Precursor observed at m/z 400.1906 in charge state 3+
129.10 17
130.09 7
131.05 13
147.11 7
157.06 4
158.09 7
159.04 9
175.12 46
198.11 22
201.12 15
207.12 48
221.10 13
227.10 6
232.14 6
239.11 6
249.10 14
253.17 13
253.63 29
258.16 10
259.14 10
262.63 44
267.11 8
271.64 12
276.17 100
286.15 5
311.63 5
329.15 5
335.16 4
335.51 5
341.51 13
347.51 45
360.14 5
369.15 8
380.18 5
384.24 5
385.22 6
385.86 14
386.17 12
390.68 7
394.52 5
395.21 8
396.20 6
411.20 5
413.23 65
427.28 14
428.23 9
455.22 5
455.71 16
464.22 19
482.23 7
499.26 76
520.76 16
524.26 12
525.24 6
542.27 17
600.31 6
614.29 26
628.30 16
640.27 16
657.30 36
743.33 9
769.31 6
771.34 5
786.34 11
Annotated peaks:
- 175.12: y1 +R
- 276.17: y2 +T
- 413.23: y3 +H
- 207.12: y3(2+)
- 771.34: y6 +NDE
- 386.17: y6(2+)
- 464.22: y7(2+) +R
- 520.76: y8(2+) +L
- 347.51: y8(3+)
- 159.04: b1 +(+43.01)-D
- 428.23: b3 +LR
- 542.27: b4 +N
- 271.64: b4(2+)
- 657.30: b5 +D
- 329.15: b5(2+)
- 786.34: b6 +E
- 158.09: y1-NH3
- 258.16: y2-H2O
- 259.14: y2-NH3
- 395.21: y3-H2O
- 396.20: y3-NH3
- 198.11: y3-H2O(2+)
- 455.22: y7-H2O(2+)
- 455.71: y7-NH3(2+)
- 411.20: b3-NH3
- 524.26: b4-H2O
- 525.24: b4-NH3
- 262.63: b4-H2O(2+)
- 640.27: b5-NH3
- 769.31: b6-NH3
- 131.05: a1
- 394.52: prec-NH3(3+)
- 221.10: internal HT-H2O
- 239.11: internal HT
- 249.10: internal EH-H2O
- 267.11: internal EH
- 384.24: internal LRN
- 499.26: internal LRND
Assignment: (+43.01)-DLRNDEHTR
Certainty: 99%
PTMs: carbamylation on the N-terminus | Theoretical neutral mass: 1197.5487 Da | Precursor mass error: +1.1 ppm | Protein: Transforming protein RhoA (RHOA, P61586) | Location: 120-128 | Neutral mass: 1197.550 Da | Order not fixed by the main ion series: none

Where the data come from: Organism: Homo sapiens. Conditions of this sample: clinical group: histologically normal; time: adult; material: CD4+ T cells; extract: basic reversed-phase peptide fractionation; method: basic reversed-phase fractionation, LTQ Orbitrap Elite; fraction: 13. Protein digestion was performed with trypsin. Fragmentation: HCD.